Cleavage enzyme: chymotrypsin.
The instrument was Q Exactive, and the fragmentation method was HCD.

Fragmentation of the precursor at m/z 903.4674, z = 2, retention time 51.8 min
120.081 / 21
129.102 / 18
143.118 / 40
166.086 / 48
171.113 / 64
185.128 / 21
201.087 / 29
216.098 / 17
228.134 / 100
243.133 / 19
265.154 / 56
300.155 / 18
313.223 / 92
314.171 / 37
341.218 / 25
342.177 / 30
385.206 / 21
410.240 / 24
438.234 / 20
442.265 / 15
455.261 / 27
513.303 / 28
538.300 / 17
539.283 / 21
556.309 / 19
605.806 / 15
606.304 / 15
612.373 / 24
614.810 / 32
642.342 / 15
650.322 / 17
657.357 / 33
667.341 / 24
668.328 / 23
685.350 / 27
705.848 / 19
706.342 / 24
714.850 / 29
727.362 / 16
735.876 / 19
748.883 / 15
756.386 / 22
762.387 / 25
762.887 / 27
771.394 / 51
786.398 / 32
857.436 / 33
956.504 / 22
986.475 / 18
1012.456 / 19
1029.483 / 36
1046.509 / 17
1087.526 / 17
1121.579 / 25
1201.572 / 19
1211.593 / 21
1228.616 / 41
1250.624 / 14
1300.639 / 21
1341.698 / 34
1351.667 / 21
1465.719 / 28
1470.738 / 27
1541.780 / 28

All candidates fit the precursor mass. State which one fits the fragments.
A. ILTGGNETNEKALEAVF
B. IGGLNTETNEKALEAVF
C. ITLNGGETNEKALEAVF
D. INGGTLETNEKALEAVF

B fits best. Matched fragment ions of the b and y series: 16 for A, 21 for B, 16 for C and 17 for D.

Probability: 0.99
Annotation:
ion	m/z
imm(F)	120.081
a2	143.118
y1	166.086
b2	171.113
internal AL	185.128
internal EA	201.087
internal NT	216.098
b3	228.134
internal LE	243.133
y2	265.154
internal EAV	300.155
a4	313.223
internal ALE	314.171
b4	341.218
internal GGLN	342.177
internal ALEA	385.206
b5-NH3	438.234
internal EKAL	442.265
b5	455.261
b6-H2O	538.300
b6-NH3	539.283
b6	556.309
b12-H2O²⁺	605.806
b12-H2O²⁺ iso1	606.304
b12²⁺	614.810
a7	657.357
b7-H2O	667.341
b7-NH3	668.328
b7	685.350
b14-NH3²⁺	727.362
b14²⁺	735.876
b15-H2O²⁺	762.387
b15-NH3²⁺	762.887
b15²⁺	771.394
b8	786.398
b10-NH3	1012.456
b10	1029.483
y10	1121.579
b12-NH3	1211.593
b12	1228.616
y11	1250.624
b13	1341.698
y12	1351.667
y13	1465.719
b14	1470.738
b15	1541.780